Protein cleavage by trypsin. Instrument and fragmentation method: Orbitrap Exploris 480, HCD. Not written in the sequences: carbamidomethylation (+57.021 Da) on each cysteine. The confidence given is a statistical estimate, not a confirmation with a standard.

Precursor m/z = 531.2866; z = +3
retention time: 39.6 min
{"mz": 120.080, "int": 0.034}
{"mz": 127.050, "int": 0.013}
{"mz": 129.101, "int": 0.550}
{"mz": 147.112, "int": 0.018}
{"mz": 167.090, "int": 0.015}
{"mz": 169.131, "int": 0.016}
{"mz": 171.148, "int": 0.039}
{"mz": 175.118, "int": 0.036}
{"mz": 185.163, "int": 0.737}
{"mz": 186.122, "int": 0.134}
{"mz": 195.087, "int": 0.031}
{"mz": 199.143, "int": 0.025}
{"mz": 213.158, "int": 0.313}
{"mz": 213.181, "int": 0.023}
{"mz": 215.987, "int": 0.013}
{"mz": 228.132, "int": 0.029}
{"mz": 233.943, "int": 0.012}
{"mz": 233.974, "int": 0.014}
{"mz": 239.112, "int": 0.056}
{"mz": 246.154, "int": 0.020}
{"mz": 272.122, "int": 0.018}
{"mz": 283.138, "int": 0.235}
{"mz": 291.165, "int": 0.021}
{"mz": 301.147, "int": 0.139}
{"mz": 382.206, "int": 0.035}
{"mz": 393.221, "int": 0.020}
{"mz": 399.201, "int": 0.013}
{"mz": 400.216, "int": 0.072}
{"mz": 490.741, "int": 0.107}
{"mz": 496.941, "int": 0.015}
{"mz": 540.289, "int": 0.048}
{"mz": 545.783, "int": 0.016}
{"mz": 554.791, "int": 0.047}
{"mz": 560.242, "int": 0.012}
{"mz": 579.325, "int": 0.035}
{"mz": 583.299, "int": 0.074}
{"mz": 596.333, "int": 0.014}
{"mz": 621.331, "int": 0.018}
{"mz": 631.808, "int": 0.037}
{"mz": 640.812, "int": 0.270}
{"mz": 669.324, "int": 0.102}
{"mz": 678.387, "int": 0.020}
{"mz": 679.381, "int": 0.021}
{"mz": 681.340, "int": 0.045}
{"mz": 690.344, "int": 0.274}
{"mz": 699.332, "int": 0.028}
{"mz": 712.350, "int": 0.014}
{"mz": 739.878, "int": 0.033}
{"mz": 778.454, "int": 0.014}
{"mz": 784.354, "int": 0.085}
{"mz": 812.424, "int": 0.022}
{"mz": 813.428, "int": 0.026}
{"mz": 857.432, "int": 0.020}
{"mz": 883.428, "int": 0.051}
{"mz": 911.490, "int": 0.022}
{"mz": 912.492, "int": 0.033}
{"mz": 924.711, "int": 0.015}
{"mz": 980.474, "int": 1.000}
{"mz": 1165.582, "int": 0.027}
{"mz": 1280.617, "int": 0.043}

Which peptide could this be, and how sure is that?
#1 IVVN[Deamidated]GKPVDEFFAR	near certain, 99%

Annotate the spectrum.
imm F (120.080) | internal VV-CO (171.148) | y1 (175.118) | a2 (185.163) | internal GK (186.122) | internal VV (199.143) | b2 (213.158) | y2 (246.154) | internal VN[Deamidated]G (272.122) | internal N[Deamidated]GK (301.147) | y3 (393.221) | internal VN[Deamidated]GK (400.216) | y8++ (490.741) | y4 (540.289) | y9-H2O++ (545.783) | y9++ (554.791) | y10++ (583.299) | y11-H2O++ (631.808) | y11++ (640.812) | y5 (669.324) | y12-H2O++ (681.340) | y12++ (690.344) | y13++ (739.878) | y6 (784.354) | y7 (883.428) | y8 (980.474) | y10 (1165.582) | y11 (1280.617)

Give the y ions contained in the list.
y1, y2, y3, y4, y5, y6, y7, y8, y9, y10, y11, y12 and y13.

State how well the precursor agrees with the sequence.
Referenced to the computed m/z of 531.2875, the error is -1.6 ppm.

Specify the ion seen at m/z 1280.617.
The annotation at m/z 1280.617 is y11, which stands for the last 11 residues (NGKPVDEFFAR), charge 1+.